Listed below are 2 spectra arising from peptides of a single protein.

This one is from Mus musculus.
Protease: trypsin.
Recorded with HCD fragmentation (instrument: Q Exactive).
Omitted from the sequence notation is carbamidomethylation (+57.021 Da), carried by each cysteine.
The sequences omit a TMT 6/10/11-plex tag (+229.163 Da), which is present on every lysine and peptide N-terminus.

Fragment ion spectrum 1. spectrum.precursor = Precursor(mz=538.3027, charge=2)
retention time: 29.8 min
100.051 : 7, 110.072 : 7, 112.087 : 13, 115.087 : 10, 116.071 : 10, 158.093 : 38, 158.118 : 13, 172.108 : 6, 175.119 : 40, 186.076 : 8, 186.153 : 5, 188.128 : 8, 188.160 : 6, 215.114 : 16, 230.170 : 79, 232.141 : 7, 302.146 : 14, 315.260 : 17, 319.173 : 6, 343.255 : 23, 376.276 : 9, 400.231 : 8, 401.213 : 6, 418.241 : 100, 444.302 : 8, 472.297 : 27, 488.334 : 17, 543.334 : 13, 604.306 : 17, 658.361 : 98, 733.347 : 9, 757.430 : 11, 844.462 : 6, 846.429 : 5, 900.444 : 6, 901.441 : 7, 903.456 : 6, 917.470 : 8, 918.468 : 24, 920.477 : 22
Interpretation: LEADVSGR
Confidence: 99%
Ions assigned: 112.087 -> R-NH3 immonium, 158.093 -> y1-NH3, 175.119 -> y1, 215.114 -> y2-NH3, 230.170 -> cleaved tag, 232.141 -> y2, 302.146 -> y3-NH3, 315.260 -> a1, 319.173 -> y3, 343.255 -> b1, 400.231 -> y4-H2O, 401.213 -> y4-NH3, 418.241 -> y4, 444.302 -> a2, 472.297 -> b2, 543.334 -> b3, 604.306 -> y6, 658.361 -> b4, 733.347 -> y7, 757.430 -> b5, 844.462 -> b6

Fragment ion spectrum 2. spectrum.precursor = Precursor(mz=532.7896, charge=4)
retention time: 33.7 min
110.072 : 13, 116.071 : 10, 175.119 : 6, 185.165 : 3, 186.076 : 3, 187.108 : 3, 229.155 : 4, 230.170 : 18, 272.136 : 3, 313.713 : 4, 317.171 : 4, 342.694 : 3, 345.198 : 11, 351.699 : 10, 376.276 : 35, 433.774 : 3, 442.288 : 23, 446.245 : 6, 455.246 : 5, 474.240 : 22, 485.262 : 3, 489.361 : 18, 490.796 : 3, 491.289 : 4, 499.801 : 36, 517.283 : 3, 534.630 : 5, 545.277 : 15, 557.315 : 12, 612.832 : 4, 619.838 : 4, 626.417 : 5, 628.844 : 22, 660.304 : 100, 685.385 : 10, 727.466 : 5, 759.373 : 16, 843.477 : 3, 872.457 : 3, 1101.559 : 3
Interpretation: DEADVLE[Methyl]DDRTHIK
Confidence: 90%
Ions assigned: 110.072 -> H immonium, 230.170 -> cleaved tag, 272.136 -> internal DR, 313.713 -> y3++, 345.198 -> b1, 376.276 -> y1, 433.774 -> y5-NH3++, 442.288 -> y5++, 446.245 -> a2, 474.240 -> b2, 489.361 -> y2, 490.796 -> y6-H2O++, 491.289 -> y6-NH3++, 499.801 -> y6++, 517.283 -> a3, 545.277 -> b3, 557.315 -> y7++, 619.838 -> y8-H2O++, 626.417 -> y3, 628.844 -> y8++, 660.304 -> b4, 685.385 -> y9++, 727.466 -> y4, 759.373 -> b5, 872.457 -> b6

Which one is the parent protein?
Titin (Ttn, A2ASS6).